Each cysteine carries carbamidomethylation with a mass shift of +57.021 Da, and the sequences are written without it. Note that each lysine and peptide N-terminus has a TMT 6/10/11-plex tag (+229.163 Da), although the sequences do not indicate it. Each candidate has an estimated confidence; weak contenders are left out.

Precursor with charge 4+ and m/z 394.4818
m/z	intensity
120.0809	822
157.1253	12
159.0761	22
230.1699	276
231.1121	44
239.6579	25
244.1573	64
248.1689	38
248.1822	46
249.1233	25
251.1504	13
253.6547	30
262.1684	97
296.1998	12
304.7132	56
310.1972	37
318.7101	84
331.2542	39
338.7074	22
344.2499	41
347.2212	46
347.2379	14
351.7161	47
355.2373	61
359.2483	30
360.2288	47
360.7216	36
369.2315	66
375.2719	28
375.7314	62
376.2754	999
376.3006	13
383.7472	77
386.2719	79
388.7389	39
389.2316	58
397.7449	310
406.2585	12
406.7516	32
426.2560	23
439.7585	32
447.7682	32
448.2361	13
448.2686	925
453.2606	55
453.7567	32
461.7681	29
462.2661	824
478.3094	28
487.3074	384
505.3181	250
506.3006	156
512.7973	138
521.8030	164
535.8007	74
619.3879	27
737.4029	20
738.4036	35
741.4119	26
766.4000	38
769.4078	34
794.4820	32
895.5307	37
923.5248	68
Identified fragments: y1+ +K = 376.28, y2+ +E = 505.32, b1+ +R = 386.27, b2++ +H = 262.17, b3++ +L = 318.71, b4++ +T = 369.23, b5+ +G = 794.48, b5++ = 397.74, b6+ +E = 923.52, b6++ = 462.27, b7++ +F = 535.80, y1-NH3+ = 359.25, y2-H2O+ = 487.31, y2-H2O++ = 244.16, b2-NH3+ = 506.30, b2-NH3++ = 253.65, b3-NH3+ = 619.39, b3-NH3++ = 310.20, b4-H2O++ = 360.23, b4-NH3++ = 360.72, b5-H2O++ = 388.74, b5-NH3++ = 389.23, b6-H2O++ = 453.26, b6-NH3++ = 453.76, a6+ = 895.53, int(TG) = 159.08, int(HL) = 251.15, imm(F) = 120.08, whole tag = 230.17
Best hit: RHLTGEFEK (high)
Chemical formula: C65[13C]8H117N17[15N]2O19
Backbone bonds with an ion: 8 of 8
Protein match: GTP-binding nuclear protein Ran (RAN, P62826)
Protein positions: 29-37
Measured neutral mass: 1573.898 Da
Order not fixed by the main ion series: none

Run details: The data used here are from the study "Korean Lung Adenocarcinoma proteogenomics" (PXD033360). The sample under study is from Homo sapiens. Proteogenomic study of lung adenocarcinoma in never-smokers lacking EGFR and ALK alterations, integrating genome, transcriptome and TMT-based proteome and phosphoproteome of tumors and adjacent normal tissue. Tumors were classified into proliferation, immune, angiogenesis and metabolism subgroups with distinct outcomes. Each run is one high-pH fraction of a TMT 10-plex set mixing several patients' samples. The sample: material: lung tissue; clinical group: never-smoker lung adenocarcinoma without EGFR or ALK alteration; extract: tryptic peptides, high-pH reversed-phase fraction, global proteome; fraction: 21. Digest: trypsin. Precursors were fragmented using HCD; instrument: Q Exactive.